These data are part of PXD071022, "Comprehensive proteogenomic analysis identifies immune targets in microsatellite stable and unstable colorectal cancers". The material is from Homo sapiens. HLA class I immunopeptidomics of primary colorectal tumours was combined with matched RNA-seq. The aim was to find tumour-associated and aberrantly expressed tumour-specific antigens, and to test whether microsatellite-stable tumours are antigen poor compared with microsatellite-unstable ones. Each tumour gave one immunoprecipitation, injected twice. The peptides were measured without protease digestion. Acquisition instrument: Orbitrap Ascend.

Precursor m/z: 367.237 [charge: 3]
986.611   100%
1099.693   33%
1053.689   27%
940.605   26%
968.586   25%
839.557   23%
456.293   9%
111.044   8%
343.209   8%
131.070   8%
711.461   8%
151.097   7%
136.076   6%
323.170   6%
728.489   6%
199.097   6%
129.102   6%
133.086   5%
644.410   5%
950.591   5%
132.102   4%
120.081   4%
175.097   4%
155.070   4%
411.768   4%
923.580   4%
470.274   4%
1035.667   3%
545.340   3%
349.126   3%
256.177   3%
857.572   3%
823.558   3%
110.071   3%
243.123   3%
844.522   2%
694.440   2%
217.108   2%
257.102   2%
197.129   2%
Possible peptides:
#1 RVSLVRKEL (high)
PTMs: none
Elemental formula: C48H90N16O13
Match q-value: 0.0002
Organism: Homo sapiens
Precursor neutral mass: 1098.689 Da
Fragment assignments:
120.08: b2-NH3 2+
132.10: y1
256.18: b2
343.21: b3
411.77: b7-NH3 2+
456.29: b4
545.34: y4
644.41: y5
694.44: b6-NH3
711.46: b6
839.56: b7
844.52: y7
950.59: b8-H2O
1099.69: p